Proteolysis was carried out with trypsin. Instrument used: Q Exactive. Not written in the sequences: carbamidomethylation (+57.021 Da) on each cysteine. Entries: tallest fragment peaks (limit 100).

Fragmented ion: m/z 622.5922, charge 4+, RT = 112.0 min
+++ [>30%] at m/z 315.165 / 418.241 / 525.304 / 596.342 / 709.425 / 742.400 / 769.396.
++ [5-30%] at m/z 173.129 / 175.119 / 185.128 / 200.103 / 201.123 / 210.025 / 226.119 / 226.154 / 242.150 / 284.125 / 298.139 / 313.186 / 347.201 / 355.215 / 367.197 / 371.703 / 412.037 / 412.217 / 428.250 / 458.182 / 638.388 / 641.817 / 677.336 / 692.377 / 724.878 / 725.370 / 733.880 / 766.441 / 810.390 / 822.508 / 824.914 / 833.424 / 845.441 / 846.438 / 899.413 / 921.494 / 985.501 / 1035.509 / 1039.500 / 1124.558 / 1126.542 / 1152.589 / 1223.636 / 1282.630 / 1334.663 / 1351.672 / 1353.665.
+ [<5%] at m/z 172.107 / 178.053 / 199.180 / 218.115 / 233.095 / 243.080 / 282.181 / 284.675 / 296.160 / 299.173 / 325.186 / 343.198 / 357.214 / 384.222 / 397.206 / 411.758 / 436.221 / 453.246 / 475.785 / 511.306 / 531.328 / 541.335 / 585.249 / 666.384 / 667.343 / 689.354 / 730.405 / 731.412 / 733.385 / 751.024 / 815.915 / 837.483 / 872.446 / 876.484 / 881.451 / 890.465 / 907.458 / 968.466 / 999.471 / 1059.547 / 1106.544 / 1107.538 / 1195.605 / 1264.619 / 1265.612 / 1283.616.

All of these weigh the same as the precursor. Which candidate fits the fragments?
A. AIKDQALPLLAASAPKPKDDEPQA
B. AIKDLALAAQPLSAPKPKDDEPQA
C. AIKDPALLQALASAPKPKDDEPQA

Option C: AIKDPALLQALASAPKPKDDEPQA. The b and y ion matches total 14 for A, 11 for B and 22 for C.

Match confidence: secure, 99%
Peak identities: y2 = 218.115; y3 = 315.165; y8 = 899.413; y10 = 1124.558; y11 = 1195.605; y12 = 1282.630; y12++ = 641.817; y13 = 1353.665; y13++ = 677.336; y14++ = 733.880; y15++ = 769.396; y16++ = 833.424; b2 = 185.128; b4 = 428.250; b5 = 525.304; b6 = 596.342; b7 = 709.425; b7++ = 355.215; b8 = 822.508; b8++ = 411.758; b9++ = 475.785; b10++ = 511.306; y2-H2O = 200.103; y3-NH3 = 298.139; y10-H2O = 1106.544; y10-NH3 = 1107.538; y12-H2O = 1264.619; y12-NH3 = 1265.612; y14-H2O++ = 724.878; y14-NH3++ = 725.370; y16-NH3++ = 824.914; y17-NH3++ = 881.451; PQ internal = 226.119; PK internal = 226.154; LQ internal = 242.150; PAL internal = 282.181; DPA internal = 284.125; LQA internal = 313.186; ALAS internal = 343.198; IKD internal = 357.214; QALA internal = 384.222; DPAL internal = 397.206; KDPA internal = 412.217; PKDDE internal = 585.249